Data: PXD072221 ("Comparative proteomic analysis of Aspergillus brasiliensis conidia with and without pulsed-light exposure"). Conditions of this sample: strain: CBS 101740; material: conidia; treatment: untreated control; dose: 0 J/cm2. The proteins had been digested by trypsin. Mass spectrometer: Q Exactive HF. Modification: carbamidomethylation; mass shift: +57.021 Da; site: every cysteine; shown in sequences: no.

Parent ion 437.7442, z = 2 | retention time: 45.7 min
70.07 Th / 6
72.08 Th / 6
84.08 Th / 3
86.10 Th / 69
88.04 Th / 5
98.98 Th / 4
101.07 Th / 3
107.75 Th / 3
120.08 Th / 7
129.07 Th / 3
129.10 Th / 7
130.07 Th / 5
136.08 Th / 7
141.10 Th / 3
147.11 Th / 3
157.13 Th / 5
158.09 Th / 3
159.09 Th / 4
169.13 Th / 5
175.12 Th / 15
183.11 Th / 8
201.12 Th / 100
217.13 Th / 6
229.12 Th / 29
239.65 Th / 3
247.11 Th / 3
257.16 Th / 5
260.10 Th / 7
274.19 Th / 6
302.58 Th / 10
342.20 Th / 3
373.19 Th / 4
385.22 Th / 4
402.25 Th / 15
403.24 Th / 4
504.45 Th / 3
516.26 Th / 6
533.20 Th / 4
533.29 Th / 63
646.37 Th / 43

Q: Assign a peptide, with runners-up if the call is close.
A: DLIMQVR
Confidence: 0.99
Close rivals: none

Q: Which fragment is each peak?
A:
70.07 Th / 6 [?]
72.08 Th / 6 [immonium V]
84.08 Th / 3 [?]
86.10 Th / 69 [immonium L/I]
88.04 Th / 5 [a1]
98.98 Th / 4 [?]
101.07 Th / 3 [immonium Q]
107.75 Th / 3 [?]
120.08 Th / 7 [?]
129.07 Th / 3 [?]
129.10 Th / 7 [?]
130.07 Th / 5 [?]
136.08 Th / 7 [?]
141.10 Th / 3 [?]
147.11 Th / 3 [?]
157.13 Th / 5 [?]
158.09 Th / 3 [y1-NH3]
159.09 Th / 4 [?]
169.13 Th / 5 [?]
175.12 Th / 15 [y1]
183.11 Th / 8 [?]
201.12 Th / 100 [a2]
217.13 Th / 6 [?]
229.12 Th / 29 [b2]
239.65 Th / 3 [?]
247.11 Th / 3 [?]
257.16 Th / 5 [y2-NH3]
260.10 Th / 7 [internal-MQ]
274.19 Th / 6 [y2]
302.58 Th / 10 [?]
342.20 Th / 3 [b3]
373.19 Th / 4 [internal-IMQ]
385.22 Th / 4 [y3-NH3]
402.25 Th / 15 [y3]
403.24 Th / 4 [?]
504.45 Th / 3 [?]
516.26 Th / 6 [y4-NH3]
533.20 Th / 4 [?]
533.29 Th / 63 [y4]
646.37 Th / 43 [y5]